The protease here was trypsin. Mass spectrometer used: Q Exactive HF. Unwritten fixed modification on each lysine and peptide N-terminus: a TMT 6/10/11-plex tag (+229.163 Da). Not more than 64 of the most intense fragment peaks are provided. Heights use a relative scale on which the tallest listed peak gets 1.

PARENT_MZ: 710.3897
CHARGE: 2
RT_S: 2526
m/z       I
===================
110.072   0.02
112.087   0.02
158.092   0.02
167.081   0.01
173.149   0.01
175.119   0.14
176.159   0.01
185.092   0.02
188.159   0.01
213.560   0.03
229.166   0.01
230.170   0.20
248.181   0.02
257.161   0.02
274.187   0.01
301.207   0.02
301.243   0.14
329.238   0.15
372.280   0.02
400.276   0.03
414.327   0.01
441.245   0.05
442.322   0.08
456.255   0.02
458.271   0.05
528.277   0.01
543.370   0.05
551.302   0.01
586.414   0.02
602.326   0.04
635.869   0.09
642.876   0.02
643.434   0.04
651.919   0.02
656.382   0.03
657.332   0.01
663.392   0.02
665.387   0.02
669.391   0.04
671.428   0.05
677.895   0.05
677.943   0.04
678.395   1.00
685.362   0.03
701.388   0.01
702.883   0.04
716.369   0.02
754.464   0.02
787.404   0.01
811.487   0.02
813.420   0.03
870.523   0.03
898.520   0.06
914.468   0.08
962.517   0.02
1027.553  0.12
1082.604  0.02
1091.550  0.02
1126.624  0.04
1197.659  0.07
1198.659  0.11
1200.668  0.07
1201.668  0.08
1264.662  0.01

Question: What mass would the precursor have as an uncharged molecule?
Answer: 1418.765 Da, where the mass equals 2 times (m/z − 1.00728).

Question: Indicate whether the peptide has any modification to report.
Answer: Yes; oxidation on M5.

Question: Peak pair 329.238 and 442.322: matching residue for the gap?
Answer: That is a gap of 113.084, so it matches leucine or isoleucine (L/I) (residue mass 113.084).

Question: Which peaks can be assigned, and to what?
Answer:
175.119 y1+
274.187 y2+
458.271 y4+
602.326 y6+
1091.550 y10+
329.238 b1+
442.322 b2+
543.370 b3+
671.428 b4+
962.517 b7+
158.092 y1-NH3+
257.161 y2-NH3+
441.245 y4-NH3+
528.277 y5-NH3+
685.362 y7-CH4SO+
813.420 y8-CH4SO+
914.468 y9-CH4SO+
1027.553 y10-CH4SO+
754.464 b5-CH4SO+
811.487 b6-CH4SO+
898.520 b7-CH4SO+
1082.604 b9-CH4SO+
301.243 a1+
414.327 a2+
643.434 a4+
678.395 p-CH4SO++
701.388 p-H2O++
112.087 imm. R-NH3
230.170 whole tag

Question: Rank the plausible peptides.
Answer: VLTQM[+15.9949]GSPSVR
Estimated probability: 99%
Could also be: none in contention

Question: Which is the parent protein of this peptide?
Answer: Mothers against decapentaplegic homolog (SMAD2, A0A9L0RBE1), residues 518 to 528 (not unique: other genes encoding it, 1).